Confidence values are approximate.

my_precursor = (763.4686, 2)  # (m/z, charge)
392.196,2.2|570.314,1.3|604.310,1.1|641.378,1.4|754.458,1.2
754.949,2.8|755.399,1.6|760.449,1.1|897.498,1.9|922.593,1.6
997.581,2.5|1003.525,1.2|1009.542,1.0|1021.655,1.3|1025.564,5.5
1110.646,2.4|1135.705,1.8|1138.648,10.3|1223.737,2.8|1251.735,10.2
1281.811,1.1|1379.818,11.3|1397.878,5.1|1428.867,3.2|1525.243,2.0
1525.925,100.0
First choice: PFFIVRHQLLKK (prob. 99%)
Calculated monoisotopic mass: 1524.9293 Da; Explained intensity: 89%; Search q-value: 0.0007; From protein: Cytochrome c oxidase subunit 7C, mitochondrial (Cox7c, P17665); Organism: Mus musculus; Neutral mass: 1524.923 Da
Peak assignments:
| m/z | ion |
|---|---|
| 392.196 | b3 |
| 754.458 | precursor-H2O²⁺ |
| 754.949 | precursor-NH3²⁺ |
| 760.449 | b6 |
| 897.498 | b7 |
| 922.593 | y7 |
| 1021.655 | y8 |
| 1025.564 | b8 |
| 1110.646 | a9 |
| 1138.648 | b9 |
| 1223.737 | a10 |
| 1251.735 | b10 |
| 1281.811 | y10 |
| 1379.818 | b11 |
| 1428.867 | y11 |
| 1525.925 | precursor |

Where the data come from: Sample from Mus musculus. Note that the peptides were measured with no protease digestion. Measurements were performed with timsTOF Pro as the instrument.